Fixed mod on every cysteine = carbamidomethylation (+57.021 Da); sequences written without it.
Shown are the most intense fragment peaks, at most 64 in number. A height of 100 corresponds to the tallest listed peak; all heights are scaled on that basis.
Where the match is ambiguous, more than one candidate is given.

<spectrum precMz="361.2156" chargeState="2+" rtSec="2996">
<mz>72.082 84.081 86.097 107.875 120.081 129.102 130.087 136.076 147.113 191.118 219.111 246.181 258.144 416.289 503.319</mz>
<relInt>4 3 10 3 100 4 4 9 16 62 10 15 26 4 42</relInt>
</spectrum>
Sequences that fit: {"AFSGLVK": "99%"}
Modified residues: none | Elemental formula: C34H56N8O9 | Monoisotopic mass: 720.4170 Da | Matched intensity: 96% | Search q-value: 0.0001 | Measured neutral mass: 720.417 Da
Fragment assignments: y1 = 147.11 | y2 = 246.18 | y4 = 416.29 | y5 = 503.32 | b2 = 219.11 | y1-H2O = 129.10 | y1-NH3 = 130.09 | a2 = 191.12 | int. SGL = 258.14 | V immonium = 72.08 | K-NH3 immonium = 84.08 | L/I immonium = 86.10 | F immonium = 120.08

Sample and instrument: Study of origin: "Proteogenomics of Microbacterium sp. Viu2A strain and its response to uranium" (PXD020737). The biological material was derived from Microbacterium sp. Conditions of this sample: strain: Viu2A. Enzyme used for proteolysis: trypsin. Mass spectrometer: Q Exactive HF.